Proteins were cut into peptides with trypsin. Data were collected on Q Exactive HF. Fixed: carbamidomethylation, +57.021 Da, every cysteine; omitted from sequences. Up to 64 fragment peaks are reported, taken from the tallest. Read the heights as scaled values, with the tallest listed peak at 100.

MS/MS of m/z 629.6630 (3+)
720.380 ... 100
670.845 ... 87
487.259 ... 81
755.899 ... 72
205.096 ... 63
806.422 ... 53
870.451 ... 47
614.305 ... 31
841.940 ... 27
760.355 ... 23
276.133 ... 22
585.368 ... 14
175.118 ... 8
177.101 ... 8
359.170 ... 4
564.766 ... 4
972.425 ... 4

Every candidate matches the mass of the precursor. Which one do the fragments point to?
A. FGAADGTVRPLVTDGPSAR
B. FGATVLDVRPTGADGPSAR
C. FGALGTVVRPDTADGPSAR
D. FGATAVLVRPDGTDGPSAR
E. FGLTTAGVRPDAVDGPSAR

FGATAVLVRPDGTDGPSAR, candidate D. A count of matched b and y ions gives 7 for A, 8 for B, 8 for C, 14 for D and 5 for E.

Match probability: 0.99
Ion assignments:
175.118: y1
487.259: y5
760.355: y8
972.425: y10
564.766: y11 2+
614.305: y12 2+
670.845: y13 2+
720.380: y14 2+
755.899: y15 2+
806.422: y16 2+
841.940: y17 2+
870.451: y18 2+
205.096: b2
276.133: b3
359.170: b4-H2O
177.101: a2